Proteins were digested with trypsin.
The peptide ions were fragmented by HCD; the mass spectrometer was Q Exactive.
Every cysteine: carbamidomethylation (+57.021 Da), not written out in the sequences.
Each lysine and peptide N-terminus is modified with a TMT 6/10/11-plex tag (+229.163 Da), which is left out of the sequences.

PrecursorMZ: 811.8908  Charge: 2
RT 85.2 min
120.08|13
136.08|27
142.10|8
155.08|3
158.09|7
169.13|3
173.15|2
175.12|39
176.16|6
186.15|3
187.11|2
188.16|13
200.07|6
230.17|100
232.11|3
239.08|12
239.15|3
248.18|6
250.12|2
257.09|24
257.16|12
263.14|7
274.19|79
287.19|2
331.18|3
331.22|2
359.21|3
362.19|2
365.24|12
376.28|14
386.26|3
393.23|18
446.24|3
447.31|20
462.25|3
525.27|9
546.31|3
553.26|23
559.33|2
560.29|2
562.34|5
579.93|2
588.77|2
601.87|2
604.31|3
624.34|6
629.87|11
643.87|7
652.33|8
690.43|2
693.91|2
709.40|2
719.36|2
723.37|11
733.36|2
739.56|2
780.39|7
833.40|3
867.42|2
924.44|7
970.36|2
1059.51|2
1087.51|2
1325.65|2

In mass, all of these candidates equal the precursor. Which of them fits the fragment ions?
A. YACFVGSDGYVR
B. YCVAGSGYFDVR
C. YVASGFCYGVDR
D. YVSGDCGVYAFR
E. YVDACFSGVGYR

Selected: B, YCVAGSGYFDVR.

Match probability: 0.90
Annotation: {"175.12": "y1+", "274.19": "y2+", "393.23": "b1+", "553.26": "b2+", "652.33": "b3+", "723.37": "b4+", "780.39": "b5+", "867.42": "b6+", "924.44": "b7+", "1087.51": "b8+", "158.09": "y1-NH3+", "257.16": "y2-NH3+", "365.24": "a1+", "525.27": "a2+", "624.34": "a3+", "1059.51": "a8+", "120.08": "imm. F", "136.08": "imm. Y", "230.17": "intact tag"}